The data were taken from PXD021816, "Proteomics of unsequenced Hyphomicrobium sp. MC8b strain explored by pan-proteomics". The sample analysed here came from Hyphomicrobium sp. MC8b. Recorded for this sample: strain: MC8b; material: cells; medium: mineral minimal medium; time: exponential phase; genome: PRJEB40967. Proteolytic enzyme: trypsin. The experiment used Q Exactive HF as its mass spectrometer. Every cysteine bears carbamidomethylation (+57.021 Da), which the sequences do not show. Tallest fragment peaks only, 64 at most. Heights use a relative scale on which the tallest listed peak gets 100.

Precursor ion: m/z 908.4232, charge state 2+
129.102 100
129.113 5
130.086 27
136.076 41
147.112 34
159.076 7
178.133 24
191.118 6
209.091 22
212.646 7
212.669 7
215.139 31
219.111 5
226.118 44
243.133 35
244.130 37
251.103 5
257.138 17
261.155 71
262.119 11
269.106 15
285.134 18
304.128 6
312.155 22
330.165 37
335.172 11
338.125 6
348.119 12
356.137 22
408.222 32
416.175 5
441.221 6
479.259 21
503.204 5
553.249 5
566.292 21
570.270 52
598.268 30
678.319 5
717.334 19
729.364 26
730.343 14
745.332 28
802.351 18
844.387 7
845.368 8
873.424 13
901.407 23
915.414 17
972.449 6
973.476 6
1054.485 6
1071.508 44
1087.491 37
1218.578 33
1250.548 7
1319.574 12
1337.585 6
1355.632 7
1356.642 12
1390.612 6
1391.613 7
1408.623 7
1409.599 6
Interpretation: LESMHFGVADYSAFNK
Chance of being right: 0.99
Alternatives: n/a
Formula: C82H118N20O25S
Explained intensity: 83%
Backbone bonds with an ion: 14 of 15
Measured neutral mass: 1814.832 Da
Order not shown by the fragments: L1-E2
What each peak is:
ion	m/z
y(1)-H2O	129.10
y(1)-NH3	130.09
Imm-Y	136.08
y(1)	147.11
int. SA	159.08
int. AF-CO	191.12
a(2)	215.14
int. AF	219.11
b(2)	243.13
y(2)-NH3	244.13
int. YS	251.10
int. HF-CO	257.14
y(2)	261.16
int. FN	262.12
int. MH	269.11
int. HF	285.13
b(3)-H2O	312.16
b(3)	330.17
int. SMH-H2O	338.13
int. ESM	348.12
int. SMH	356.14
y(3)	408.22
int. MHF	416.18
int. HFGV	441.22
y(4)	479.26
int. SMHF	503.20
y(5)	566.29
a(5)	570.27
b(5)	598.27
y(12) 2+	678.32
a(6)	717.33
y(6)	729.36
b(6)	745.33
b(7)	802.35
y(7)	844.39
y(8)	915.41
b(9)	972.45
y(10)-NH3	1054.49
y(10)	1071.51
b(10)	1087.49
y(11)	1218.58
b(11)	1250.55
b(12)-H2O	1319.57
b(12)	1337.59
y(12)	1355.63
b(13)-H2O	1390.61
b(13)-H2O M+1	1391.61
b(13)	1408.62